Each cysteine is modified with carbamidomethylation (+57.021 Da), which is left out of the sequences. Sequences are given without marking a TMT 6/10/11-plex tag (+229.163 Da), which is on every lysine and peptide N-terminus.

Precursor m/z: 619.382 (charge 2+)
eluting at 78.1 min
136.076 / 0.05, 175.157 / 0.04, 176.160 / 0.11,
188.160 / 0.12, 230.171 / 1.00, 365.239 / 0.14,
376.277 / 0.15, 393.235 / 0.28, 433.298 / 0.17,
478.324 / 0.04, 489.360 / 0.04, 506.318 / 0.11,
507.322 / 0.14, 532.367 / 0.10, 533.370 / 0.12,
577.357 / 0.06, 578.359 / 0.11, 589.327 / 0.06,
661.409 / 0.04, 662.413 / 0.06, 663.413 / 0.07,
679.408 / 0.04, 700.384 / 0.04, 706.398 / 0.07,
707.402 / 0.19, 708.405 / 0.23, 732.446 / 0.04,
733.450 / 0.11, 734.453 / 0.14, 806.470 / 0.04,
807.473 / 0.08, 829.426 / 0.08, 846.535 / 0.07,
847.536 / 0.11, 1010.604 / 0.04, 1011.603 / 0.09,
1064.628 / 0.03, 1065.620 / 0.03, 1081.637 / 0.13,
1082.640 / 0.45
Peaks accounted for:
- y1, 376.277
- y2, 433.298
- y3, 532.367
- y4, 661.409
- y5, 732.446
- b1, 393.235
- b2, 506.318
- b3, 577.357
- b4, 706.398
- a1, 365.239
- a2, 478.324
- imm(Y), 136.076
- whole tag, 230.171
Candidates, best first:
- YLAEVGK [secure]
Modified residues: only the fixed ones
Molecular formula: C52[13C]8H98N10[15N]2O15
Calculated monoisotopic mass: 1236.7484 Da
Intensity explained: 45%
Precursor neutral mass: 1236.749 Da
Residues whose order the peaks leave open: none

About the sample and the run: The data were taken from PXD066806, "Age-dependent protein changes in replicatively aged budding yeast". Origin (species): Saccharomyces cerevisiae. Sample conditions: strain: BY4743 (diploid); material: isolated nuclei. Peptides were produced with trypsin as the protease. Note that the instrument was Q Exactive.